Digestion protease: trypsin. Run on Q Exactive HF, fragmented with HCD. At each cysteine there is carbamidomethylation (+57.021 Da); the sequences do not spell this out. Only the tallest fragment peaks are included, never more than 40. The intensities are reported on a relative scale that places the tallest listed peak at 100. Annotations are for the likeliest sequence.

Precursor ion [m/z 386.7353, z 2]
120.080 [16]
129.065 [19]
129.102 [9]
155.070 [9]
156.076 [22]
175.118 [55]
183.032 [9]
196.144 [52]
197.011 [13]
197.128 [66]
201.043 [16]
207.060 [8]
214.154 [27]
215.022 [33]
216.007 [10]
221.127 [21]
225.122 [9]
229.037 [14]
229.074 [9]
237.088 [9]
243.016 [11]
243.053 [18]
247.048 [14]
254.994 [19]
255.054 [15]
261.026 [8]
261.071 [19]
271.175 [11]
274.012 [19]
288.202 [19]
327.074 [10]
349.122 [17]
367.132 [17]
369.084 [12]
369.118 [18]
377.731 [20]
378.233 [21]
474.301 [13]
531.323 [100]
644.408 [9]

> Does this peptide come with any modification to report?
Modifications to report: none.

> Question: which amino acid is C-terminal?
Arginine [R].

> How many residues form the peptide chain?
Residues: 7.

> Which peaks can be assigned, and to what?
175.118 = y1+, 288.202 = y2+, 474.301 = y4+, 531.323 = y5+, 644.408 = y6+, 225.122 = b2-NH3+, 214.154 = a2+, 271.175 = a3+, 377.731 = parent-H2O++

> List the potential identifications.
QIGSVIR
Match confidence: almost certain

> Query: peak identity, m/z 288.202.
The m/z 288.202 peak is y2+, meaning the last 2 residues (IR), charge 1+.

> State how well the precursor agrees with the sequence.
Error -5.5 ppm vs. calculated m/z 386.7374.